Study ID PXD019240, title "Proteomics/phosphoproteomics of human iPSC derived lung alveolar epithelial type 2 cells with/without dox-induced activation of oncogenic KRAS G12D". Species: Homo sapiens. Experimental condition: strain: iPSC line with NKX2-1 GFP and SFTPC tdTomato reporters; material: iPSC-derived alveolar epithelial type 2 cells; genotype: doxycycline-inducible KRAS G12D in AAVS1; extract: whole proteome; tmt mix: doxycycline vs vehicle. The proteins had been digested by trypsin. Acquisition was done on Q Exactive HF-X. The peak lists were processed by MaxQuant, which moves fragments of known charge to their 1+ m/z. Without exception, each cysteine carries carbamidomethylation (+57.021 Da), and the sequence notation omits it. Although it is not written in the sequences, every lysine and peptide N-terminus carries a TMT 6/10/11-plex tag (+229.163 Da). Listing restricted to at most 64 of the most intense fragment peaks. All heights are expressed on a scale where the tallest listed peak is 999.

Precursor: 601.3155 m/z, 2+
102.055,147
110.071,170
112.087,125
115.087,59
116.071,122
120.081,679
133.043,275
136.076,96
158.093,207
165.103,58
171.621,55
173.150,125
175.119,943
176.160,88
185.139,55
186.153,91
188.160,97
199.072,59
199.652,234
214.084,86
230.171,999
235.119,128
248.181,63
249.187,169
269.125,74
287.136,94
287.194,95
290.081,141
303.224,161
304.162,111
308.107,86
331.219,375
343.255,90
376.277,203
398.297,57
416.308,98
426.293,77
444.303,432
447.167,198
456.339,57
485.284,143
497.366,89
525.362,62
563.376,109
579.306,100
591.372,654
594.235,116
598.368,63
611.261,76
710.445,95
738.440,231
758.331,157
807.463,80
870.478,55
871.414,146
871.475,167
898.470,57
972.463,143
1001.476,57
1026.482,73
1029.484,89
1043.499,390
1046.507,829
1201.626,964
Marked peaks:
- y1 +R, 175.119
- y2 +E, 304.162
- y4 +FC, 611.261
- y5 +F, 758.331
- y6 +I, 871.414
- b1 +T, 331.219
- b2 +I, 444.303
- b3 +F, 591.372
- b4 +F, 738.440
- b5 +C, 898.470
- y1-NH3, 158.093
- y2-NH3, 287.136
- y3-NH3, 447.167
- y4-NH3, 594.235
- b2-H2O, 426.293
- a1, 303.224
- a2, 416.308
- a3, 563.376
- a4, 710.445
- a5, 870.478
- prec, 1201.626
- Imm-E, 102.055
- Imm-R-NH3, 112.087
- Imm-F, 120.081
- Imm-C(cam), 133.043
- whole tag, 230.171
Assignment: TIFFCER - confident, 99%
Formula: C52[13C]4H85N12[15N]O14S
Organism: Homo sapiens